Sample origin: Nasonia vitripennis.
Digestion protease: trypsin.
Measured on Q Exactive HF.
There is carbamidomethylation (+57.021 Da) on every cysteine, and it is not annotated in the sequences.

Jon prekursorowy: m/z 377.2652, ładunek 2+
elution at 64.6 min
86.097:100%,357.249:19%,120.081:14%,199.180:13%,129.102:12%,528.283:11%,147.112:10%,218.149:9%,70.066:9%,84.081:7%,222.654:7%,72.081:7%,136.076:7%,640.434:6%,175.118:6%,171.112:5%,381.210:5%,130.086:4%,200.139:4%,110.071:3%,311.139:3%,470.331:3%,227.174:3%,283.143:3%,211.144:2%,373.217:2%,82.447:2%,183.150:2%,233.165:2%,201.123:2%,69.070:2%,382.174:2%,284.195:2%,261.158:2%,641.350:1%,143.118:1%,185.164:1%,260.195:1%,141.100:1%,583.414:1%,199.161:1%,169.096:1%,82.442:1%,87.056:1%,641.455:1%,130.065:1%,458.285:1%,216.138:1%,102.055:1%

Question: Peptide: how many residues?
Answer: 7 residues.

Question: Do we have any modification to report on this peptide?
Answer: The answer is no.

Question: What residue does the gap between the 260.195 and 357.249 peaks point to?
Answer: The spacing comes out at 97.054. That corresponds to proline (P), residue mass 97.053.

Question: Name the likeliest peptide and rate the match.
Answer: LGLLPLK (99%)

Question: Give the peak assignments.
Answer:
70.066 immonium P
84.081 immonium K-NH3
86.097 immonium L/I
129.102 y1-H2O
130.086 y1-NH3
143.118 a2
147.112 y1
171.112 b2
183.150 internal LP-CO
199.180 internal LL-CO
211.144 internal LP
227.174 internal LL
260.195 y2
284.195 b3
357.249 y3
470.331 y4
583.414 y5
640.434 y6

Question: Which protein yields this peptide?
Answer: DNA-directed RNA polymerases I and III subunit RPAC1 (A0A7M7GD85), residues 106 to 112.

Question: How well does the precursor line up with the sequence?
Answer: Calc. m/z 377.2653, error -0.2 ppm.